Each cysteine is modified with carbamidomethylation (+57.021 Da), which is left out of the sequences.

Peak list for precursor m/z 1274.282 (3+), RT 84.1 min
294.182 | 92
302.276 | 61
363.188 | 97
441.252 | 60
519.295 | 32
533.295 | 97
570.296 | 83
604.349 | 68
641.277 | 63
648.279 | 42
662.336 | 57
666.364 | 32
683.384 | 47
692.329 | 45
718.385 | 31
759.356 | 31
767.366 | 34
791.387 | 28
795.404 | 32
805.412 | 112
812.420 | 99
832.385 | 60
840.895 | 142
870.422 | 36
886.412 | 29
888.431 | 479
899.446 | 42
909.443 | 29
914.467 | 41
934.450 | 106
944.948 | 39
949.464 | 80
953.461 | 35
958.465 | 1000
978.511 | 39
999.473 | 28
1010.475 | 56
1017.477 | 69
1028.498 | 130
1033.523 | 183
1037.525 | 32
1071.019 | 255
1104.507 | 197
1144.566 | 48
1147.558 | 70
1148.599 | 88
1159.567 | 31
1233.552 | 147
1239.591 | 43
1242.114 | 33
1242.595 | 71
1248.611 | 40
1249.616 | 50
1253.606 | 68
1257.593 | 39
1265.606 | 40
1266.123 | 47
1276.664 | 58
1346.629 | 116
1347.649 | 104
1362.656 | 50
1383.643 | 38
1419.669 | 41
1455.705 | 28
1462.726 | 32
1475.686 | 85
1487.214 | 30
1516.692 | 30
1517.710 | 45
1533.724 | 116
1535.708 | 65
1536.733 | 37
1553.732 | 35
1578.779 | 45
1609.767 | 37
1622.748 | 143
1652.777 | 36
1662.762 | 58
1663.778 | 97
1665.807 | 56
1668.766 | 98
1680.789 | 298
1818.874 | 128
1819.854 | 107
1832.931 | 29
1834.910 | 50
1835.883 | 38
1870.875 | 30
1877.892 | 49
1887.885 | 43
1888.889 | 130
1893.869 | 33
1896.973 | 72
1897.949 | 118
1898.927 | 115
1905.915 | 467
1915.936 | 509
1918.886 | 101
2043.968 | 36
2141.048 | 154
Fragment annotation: y17^2+ 958.47; y17 1915.94; y8 888.43; b18 1905.92; b15 1680.79; y20^2+ 1071.02; y10 1104.51; b9 1033.52; y20 2141.05; y11 1233.55; y14 1622.75; b15^2+ 840.90; b18-NH3 1888.89; y16 1818.87; b14 1533.72; y12 1346.63; b7 805.41; b8 934.45; y5 533.30; y3 363.19; b15-NH3 1663.78; int PPV 294.18; y13 1475.69; int PPVFE 570.30; y17-H2O^2+ 949.46; b10 1147.56; y9 1017.48; int PEEGID 641.28; int PPVF 441.25; b15-NH3^2+ 832.39; b15-H2O 1662.76; y6 662.34; b12 1362.66; b11 isotope 1249.62; y21^2+ 1144.57; b6 692.33; b18-H2O 1887.89; b13 1419.67; b11 1248.61; b18-NH3^2+ 944.95; y8-H2O 870.42; y19 2043.97; b18^2+ 953.46; b14^2+ 767.37; int PGAPPV 519.30; b14-NH3 1516.69; y9-H2O 999.47; y7 791.39
Best candidate: KPTDYSIEVNTNGNFPGAPPVFELESEPEEGIDTK
Match confidence: very likely
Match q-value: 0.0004 | Protein's organism: Ectocarpus siliculosus | Neutral mass: 3819.824 Da | Order not fixed by the main ion series: K1-S6, G17-A18, P20-V21, G31-I32, D33-K35

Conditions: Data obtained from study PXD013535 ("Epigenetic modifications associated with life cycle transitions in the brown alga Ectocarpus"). In terms of species, the sample is from Ectocarpus siliculosus. Sample conditions: strain: Ec32; material: histones from isolated nuclei; extract: acid-extracted histones, SDS-PAGE gel band, protease digest. Digested with trypsin. Fragmentation by HCD; spectra measured on Q Exactive HF-X.